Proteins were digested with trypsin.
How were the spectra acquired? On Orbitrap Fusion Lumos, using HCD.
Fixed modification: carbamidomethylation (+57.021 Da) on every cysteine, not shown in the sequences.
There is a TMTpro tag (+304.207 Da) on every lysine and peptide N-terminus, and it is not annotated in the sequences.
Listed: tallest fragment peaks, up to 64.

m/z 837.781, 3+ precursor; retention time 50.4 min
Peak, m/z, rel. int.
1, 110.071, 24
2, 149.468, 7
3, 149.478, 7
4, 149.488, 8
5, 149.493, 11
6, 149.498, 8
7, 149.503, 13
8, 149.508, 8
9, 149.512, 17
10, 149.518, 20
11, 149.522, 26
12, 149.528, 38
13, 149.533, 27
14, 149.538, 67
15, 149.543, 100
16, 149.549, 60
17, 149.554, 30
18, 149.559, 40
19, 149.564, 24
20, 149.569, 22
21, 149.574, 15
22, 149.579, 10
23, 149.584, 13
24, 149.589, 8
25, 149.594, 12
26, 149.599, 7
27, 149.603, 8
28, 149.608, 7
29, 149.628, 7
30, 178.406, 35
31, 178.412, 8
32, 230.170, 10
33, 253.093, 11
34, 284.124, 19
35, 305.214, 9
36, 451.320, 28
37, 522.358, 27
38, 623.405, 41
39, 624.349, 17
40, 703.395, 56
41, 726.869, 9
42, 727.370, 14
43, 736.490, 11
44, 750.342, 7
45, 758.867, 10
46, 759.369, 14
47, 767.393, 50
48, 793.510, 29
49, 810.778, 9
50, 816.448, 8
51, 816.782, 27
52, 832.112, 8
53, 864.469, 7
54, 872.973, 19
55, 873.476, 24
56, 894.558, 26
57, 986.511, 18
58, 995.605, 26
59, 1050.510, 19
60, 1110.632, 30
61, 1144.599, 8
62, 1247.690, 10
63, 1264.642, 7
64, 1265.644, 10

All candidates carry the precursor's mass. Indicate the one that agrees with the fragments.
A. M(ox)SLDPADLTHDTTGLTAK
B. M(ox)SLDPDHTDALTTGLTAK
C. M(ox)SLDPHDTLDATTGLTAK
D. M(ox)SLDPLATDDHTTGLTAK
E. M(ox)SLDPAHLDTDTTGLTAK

M(ox)SLDPADLTHDTTGLTAK (A).

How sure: firm, 99%
Peak annotations:
mz,ion
110.071,imm H
284.124,internal DPA
305.214,tag ion
451.320,y1
522.358,y2
623.405,y3
624.349,y9++
703.395,b4-CH4SO
736.490,y4
758.867,b11++
759.369,b11++ M+1
767.393,b4
793.510,y5
816.448,precursor-CH4SO+++
832.112,precursor-NH3+++
864.469,y14-NH3++
872.973,y14++
873.476,y14++ M+1
894.558,y6
986.511,b7-CH4SO
995.605,y7
1050.510,b7
1110.632,y8
1247.690,y9
1264.642,b9
1265.644,b9 M+1